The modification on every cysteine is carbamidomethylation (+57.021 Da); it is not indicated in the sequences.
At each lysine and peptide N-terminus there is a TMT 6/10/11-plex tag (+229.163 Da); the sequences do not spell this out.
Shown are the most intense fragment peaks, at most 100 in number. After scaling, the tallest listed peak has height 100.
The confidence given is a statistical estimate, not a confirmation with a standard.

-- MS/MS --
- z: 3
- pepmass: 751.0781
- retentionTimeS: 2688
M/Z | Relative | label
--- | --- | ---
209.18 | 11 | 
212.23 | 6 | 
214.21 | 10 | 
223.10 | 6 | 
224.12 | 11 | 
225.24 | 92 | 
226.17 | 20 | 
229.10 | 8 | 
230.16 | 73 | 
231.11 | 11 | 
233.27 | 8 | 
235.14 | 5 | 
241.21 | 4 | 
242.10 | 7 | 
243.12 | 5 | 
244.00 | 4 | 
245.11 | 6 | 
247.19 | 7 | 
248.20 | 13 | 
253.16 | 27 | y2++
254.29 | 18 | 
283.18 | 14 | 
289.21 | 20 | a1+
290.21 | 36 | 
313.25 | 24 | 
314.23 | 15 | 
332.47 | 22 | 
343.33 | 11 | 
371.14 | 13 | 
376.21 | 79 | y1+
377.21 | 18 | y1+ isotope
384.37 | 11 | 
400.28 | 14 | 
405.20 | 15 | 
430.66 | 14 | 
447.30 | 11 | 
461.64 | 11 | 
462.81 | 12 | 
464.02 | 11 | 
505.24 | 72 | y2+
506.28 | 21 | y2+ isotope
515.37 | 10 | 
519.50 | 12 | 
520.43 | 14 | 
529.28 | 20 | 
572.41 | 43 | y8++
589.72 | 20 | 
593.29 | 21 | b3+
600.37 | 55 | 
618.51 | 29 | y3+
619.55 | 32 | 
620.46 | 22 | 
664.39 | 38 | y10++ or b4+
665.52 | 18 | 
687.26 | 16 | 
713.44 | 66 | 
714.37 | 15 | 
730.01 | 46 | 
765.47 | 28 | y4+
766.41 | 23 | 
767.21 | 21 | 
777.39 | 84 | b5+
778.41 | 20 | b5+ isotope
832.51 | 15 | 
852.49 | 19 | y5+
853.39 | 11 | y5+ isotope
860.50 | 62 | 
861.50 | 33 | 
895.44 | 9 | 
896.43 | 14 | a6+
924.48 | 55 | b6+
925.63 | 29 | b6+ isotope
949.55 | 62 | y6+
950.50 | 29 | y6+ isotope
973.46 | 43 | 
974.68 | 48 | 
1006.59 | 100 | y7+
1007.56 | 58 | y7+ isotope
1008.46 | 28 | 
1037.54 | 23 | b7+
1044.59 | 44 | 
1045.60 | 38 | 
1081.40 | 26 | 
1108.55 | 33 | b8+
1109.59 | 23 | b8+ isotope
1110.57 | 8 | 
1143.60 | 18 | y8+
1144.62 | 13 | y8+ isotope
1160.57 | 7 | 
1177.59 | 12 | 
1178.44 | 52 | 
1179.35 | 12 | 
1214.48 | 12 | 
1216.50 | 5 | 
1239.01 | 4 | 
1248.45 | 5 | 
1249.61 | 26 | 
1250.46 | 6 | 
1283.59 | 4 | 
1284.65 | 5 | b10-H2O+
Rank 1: SM[+15.9949]EAIFLAHGPSFIEK - 99%
Molecular formula: C98[13C]8H165N21[15N]2O28S; Calculated mass: 2250.2124 Da; Precursor mass error: +0.0 ppm; Bond coverage: 12 of 15; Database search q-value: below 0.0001; Protein match: Ectonucleotide pyrophosphatase/phosphodiesterase family member 3 (Enpp3, Q6DYE8); Protein positions: 490-505; Organism: Mus musculus; Residues whose order the peaks leave open: S1-E3, A4-I5

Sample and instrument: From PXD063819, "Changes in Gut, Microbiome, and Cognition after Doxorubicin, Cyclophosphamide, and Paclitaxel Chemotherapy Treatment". Sample species: Mus musculus. Mice were treated with chemotherapy (doxorubicin, cyclophosphamide and paclitaxel) to relate intestinal inflammation, gut microbiome changes and cognitive changes. Proteins were quantified in one TMT multiplex combining treated and control samples, split into basic-pH super-fractions. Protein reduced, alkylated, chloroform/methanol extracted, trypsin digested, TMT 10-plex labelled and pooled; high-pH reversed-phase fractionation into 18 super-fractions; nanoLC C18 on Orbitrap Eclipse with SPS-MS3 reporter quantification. Digestion of the proteins employed trypsin. The spectra were recorded on Orbitrap Eclipse. Fragment m/z values are accurate only to about 0.5.